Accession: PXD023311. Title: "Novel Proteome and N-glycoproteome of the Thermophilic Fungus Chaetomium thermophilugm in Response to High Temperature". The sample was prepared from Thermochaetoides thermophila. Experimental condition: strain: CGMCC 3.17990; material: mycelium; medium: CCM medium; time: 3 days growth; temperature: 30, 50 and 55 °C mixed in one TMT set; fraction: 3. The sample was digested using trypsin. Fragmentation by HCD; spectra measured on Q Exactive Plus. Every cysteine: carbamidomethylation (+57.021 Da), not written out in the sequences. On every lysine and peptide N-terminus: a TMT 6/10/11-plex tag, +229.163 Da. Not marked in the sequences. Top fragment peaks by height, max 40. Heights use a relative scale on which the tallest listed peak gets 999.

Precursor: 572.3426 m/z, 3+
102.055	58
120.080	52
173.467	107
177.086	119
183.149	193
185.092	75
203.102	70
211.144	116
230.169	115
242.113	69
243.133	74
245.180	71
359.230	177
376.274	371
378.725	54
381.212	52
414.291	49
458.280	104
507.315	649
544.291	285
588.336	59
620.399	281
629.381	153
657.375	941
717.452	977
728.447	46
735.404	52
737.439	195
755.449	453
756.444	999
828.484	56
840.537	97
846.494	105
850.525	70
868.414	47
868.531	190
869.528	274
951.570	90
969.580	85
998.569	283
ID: EAGGIVLEPLMK, 0.99
Modifications: only the fixed ones; Elemental formula: C72[13C]8H137N15[15N]2O21S; Error: -2.6 ppm; Source protein: Elongation factor G, mitochondrial (MEF1, G0SBX5); Location: 1188-1199; Neutral mass: 1714.006 Da
What each peak is: 376.274 (y1), 507.315 (y2), 620.399 (y3), 717.452 (y4), 359.230 (y4(2+)), 846.494 (y5), 544.291 (b4), 657.375 (b5), 756.444 (b6), 869.528 (b7), 998.569 (b8), 828.484 (y5-H2O), 629.381 (a5), 728.447 (a6), 183.149 (int. PL-CO), 211.144 (int. PL), 243.133 (int. LE), 102.055 (immonium E), 230.169 (intact tag)